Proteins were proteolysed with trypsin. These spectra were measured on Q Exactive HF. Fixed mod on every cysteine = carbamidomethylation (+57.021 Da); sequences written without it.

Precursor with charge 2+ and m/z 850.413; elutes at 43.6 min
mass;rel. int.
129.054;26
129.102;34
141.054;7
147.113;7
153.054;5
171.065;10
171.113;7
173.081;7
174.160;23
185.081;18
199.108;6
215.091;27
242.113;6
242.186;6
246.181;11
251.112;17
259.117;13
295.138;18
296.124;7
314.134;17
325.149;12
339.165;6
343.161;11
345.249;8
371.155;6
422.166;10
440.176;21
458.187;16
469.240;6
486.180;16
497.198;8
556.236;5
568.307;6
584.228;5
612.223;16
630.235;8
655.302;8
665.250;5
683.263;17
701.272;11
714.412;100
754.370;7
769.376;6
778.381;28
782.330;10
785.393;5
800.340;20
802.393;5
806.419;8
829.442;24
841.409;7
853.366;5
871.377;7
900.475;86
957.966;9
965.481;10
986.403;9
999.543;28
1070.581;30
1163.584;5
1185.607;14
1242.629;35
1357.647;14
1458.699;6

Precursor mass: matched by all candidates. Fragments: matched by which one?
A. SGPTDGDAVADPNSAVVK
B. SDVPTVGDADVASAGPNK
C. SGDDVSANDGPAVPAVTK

Answer A: SGPTDGDAVADPNSAVVK. b and y ions with a match: 21 for A, 1 for B and 2 for C.

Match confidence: firm
Marked peaks:
  147.11 y1
  246.18 y2
  345.25 y3
  714.41 y7
  829.44 y8
  900.48 y9
  999.54 y10
  1070.58 y11
  1185.61 y12
  1242.63 y13
  1357.65 y14
  1458.70 y15
  778.38 y16^2
  242.11 b3
  343.16 b4
  458.19 b5
  630.24 b7
  701.27 b8
  800.34 b9
  871.38 b10
  986.40 b11
  129.10 y1-18
  769.38 y16-18^2
  325.15 b4-18
  440.18 b5-18
  497.20 b6-18
  612.22 b7-18
  683.26 b8-18
  782.33 b9-18
  853.37 b10-18
  841.41 precursor-18^2
  171.11 internal AV
  199.11 internal PT
  296.12 internal PTD-18
  314.13 internal PTD
  371.16 internal GPTD
  469.24 internal PNSAV
  486.18 internal PTDGD
  568.31 internal PNSAVV